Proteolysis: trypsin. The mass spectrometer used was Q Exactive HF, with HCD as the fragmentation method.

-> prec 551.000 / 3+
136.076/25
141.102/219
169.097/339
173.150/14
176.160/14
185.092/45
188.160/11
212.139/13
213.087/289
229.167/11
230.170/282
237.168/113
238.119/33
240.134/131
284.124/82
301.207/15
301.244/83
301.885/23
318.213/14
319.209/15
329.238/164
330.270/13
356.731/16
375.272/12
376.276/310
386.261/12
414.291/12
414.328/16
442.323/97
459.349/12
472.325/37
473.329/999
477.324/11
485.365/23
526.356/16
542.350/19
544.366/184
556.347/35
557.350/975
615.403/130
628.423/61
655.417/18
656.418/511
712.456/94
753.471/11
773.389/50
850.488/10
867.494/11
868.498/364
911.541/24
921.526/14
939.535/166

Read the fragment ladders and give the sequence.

Precursor m/z = 551.000, charge = 3+, neutral mass = 1649.978 Da.

y series (read from the C-terminus; start 19.018, water plus a proton):
y1 376.276: +357.258 = K(+229.16)
y2 473.329: +97.053 = P
y3 544.366: +71.037 = A
y4 615.403: +71.037 = A
y5 712.456: +97.053 = P
The whole peptide (MH+) lies 938.53 above the last y ion, matching an open gap

b series read N-terminus first; origin at a proton (1.007):
b1 329.238: +328.231 = V with the terminal +229.16
b2 442.323: +113.085 = L/I
b3 557.350: +115.027 = D
b4 656.418: +99.068 = V
b5 753.471: +97.053 = P
b6 868.498: +115.027 = D
b7 939.535: +71.037 = A

(tmt)-VIDVPDAPAAPK(tmt) is the matched peptide, and its calculated mass is 1649.976 Da. These steps cannot tell L from I.

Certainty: 99%
Fragment assignments: 473.329 y(2), 557.350 b(3), 656.418 b(4), 868.498 b(6), 169.097 internal-AP, 376.276 y(1), 213.087 internal-PD, 230.170 whole tag, 141.102 internal-AP-CO, 544.366 y(3), 939.535 b(7), 329.238 b(1), 240.134 internal-APA, 615.403 y(4), 237.168 y(2)++, 442.323 b(2), 712.456 y(5), 301.244 a(1), 284.124 internal-PDA, 628.423 a(4), 185.092 internal-PD-CO, 911.541 a(7), 526.356 y(3)-H2O, 414.328 a(2), 356.731 y(5)++, 921.526 b(7)-H2O, 753.471 b(5), 850.488 b(6)-H2O